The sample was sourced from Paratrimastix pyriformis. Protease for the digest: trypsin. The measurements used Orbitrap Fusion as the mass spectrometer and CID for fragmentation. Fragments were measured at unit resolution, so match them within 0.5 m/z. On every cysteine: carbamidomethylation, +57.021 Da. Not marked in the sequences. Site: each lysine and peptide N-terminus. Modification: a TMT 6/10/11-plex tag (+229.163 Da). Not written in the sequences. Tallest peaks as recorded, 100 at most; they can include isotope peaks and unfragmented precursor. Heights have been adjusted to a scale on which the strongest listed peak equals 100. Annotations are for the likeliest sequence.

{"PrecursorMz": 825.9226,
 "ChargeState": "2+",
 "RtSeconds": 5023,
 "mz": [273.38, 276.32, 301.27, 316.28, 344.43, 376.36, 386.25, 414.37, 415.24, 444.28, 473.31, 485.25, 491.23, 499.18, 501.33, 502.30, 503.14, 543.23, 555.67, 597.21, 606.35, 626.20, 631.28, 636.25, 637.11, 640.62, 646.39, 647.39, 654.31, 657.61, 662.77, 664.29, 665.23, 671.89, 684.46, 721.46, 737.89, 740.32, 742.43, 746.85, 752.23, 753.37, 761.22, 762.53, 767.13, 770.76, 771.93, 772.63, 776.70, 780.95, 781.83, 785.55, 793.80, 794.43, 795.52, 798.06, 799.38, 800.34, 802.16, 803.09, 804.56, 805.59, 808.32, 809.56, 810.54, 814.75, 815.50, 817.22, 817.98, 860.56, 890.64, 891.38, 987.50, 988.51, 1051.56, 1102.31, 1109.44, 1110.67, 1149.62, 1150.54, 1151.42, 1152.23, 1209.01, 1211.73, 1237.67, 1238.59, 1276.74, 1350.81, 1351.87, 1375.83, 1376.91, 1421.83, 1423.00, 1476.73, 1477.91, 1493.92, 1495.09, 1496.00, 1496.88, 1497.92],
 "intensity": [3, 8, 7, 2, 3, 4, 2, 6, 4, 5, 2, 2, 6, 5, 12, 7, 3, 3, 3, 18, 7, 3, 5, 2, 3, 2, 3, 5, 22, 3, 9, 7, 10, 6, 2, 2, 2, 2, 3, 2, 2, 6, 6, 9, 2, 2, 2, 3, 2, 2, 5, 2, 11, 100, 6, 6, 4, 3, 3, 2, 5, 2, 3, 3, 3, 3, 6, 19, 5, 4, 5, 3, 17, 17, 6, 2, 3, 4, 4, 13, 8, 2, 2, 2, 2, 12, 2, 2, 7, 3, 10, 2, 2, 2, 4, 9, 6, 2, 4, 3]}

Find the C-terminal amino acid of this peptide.
R = arginine.

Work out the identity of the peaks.
prec-18(2+) 817.22; y8 987.50; y9 1150.54; b3 501.33; y2 276.32; y9 M+1 1151.42; y4 502.30; b1 301.27; b2 414.37; b8 1149.62; b4-18 646.39; b10 1375.83; y10 1237.67; b11 1476.73

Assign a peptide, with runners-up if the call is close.
ALSYPECVPETR (prob. 0.99)

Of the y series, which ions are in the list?
y2, y4, y8, y9 and y10.

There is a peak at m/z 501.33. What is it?
m/z 501.33 is b3: the first 3 residues (ALS), charge 1+.